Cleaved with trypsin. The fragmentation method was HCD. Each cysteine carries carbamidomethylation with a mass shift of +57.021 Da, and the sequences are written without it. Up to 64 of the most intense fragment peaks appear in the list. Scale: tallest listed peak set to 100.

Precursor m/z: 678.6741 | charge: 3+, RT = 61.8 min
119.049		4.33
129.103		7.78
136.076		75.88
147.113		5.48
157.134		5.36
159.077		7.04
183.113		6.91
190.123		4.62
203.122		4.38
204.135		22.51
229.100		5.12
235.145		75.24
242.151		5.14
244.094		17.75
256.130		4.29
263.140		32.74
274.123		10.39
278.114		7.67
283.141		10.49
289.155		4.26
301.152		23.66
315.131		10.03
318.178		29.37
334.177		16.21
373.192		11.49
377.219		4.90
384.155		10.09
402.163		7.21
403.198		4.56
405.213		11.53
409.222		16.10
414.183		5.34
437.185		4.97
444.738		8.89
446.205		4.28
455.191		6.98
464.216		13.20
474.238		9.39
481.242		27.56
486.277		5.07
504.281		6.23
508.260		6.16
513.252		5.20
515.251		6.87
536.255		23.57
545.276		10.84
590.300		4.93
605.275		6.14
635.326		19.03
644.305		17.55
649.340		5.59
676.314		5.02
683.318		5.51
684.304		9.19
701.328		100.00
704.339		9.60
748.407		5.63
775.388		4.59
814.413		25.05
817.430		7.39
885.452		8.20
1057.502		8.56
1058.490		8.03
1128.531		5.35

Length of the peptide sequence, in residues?
Number of residues: 20.

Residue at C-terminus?
Lysine [K].

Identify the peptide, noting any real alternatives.
YVAAMVLSAAGDALGYYNGK [almost certain]

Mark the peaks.
129.103 y1-H2O
136.076 Y immonium
147.113 y1
159.077 internal SA
204.135 y2
235.145 a2
242.151 internal VAA
244.094 internal AGD
263.140 b2
274.123 internal AAM
278.114 internal YN
301.152 y3-NH3
315.131 internal AAGD
318.178 y3
334.177 b3
373.192 internal VAAM
377.219 a4
384.155 internal GYY
405.213 b4
464.216 y4-NH3
481.242 y4
508.260 a5
536.255 b5
635.326 b6
644.305 y5
684.304 y6-NH3
701.328 y6
748.407 b7
814.413 y7
817.430 b8-H2O
885.452 y8
1057.502 y10
1128.531 y11